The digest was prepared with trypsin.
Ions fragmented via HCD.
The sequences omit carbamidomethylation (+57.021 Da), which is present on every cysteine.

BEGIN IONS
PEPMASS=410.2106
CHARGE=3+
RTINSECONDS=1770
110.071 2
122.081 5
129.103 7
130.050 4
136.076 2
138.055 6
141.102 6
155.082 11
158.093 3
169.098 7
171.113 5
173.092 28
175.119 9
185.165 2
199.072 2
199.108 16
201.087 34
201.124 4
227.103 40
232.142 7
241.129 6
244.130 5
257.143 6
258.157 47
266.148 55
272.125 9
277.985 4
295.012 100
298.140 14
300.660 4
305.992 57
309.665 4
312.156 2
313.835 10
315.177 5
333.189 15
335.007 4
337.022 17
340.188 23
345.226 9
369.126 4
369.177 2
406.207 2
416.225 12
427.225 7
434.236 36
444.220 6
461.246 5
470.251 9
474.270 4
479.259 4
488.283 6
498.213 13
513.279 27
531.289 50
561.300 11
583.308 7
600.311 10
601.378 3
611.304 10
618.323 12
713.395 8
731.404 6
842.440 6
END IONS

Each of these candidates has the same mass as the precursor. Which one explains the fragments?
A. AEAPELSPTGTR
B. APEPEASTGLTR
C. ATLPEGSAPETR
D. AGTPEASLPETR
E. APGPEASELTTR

The answer is A. Number of matched b and y ions: 13 for A, 3 for B, 2 for C, 1 for D and 2 for E.

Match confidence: very strong
Labelled peaks:
y1+ 175.119
y3+ 333.189
y4+ 434.236
y5+ 531.289
y5++ 266.148
y6+ 618.323
y6++ 309.665
y7+ 731.404
y9++ 479.259
b2+ 201.087
b3+ 272.125
b4+ 369.177
b6+ 611.304
y1-NH3+ 158.093
y2-H2O+ 258.157
y3-H2O+ 315.177
y4-H2O+ 416.225
y5-H2O+ 513.279
y5-H2O++ 257.143
y6-H2O+ 600.311
y6-H2O++ 300.660
y7-H2O+ 713.395
y8-H2O+ 842.440
y9-H2O++ 470.251
a2+ 173.092
a3+ 244.130
a6+ 583.308
int. AP-CO 141.102
int. AP 169.098
int. PT-CO 171.113
int. PT 199.108
int. LS 201.124
int. PE 227.103
int. EAP 298.140
int. PEL 340.188